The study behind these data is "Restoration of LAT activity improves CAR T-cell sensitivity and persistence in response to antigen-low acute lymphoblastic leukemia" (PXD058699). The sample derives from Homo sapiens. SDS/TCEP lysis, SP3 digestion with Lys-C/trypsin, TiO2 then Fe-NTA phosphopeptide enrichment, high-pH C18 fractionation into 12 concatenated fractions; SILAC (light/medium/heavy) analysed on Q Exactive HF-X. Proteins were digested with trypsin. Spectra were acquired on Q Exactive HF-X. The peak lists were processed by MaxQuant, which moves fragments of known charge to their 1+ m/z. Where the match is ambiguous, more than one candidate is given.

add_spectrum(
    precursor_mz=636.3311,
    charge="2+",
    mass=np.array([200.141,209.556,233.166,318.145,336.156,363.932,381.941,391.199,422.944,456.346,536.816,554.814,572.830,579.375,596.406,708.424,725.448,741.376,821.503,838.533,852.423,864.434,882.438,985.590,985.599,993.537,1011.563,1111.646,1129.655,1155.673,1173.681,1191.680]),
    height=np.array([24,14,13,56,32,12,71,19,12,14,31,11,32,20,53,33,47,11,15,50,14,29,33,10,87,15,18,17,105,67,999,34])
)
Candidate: TSFLEGT[+79.9663]LR[+6.0201]R[+6.0201], 0.99
PTMs: phosphorylation on T7, a heavy SILAC label on R9 and a heavy SILAC label on R10
Mass error: +0.2 ppm
Backbone bonds with an ion: 2 of 9
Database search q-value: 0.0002
Precursor neutral mass: 1270.648 Da
Residues whose order the peaks leave open: T1-F3, L4-T7, L8-R10
Marked peaks: b3-H2O 318.15, b3 336.16, y3 456.35, y9-H3PO4++ 536.82, y5-H3PO4 596.41, y6-H3PO4 725.45, y7-H3PO4 838.53, y8-H3PO4 985.60, b9-H3PO4 993.54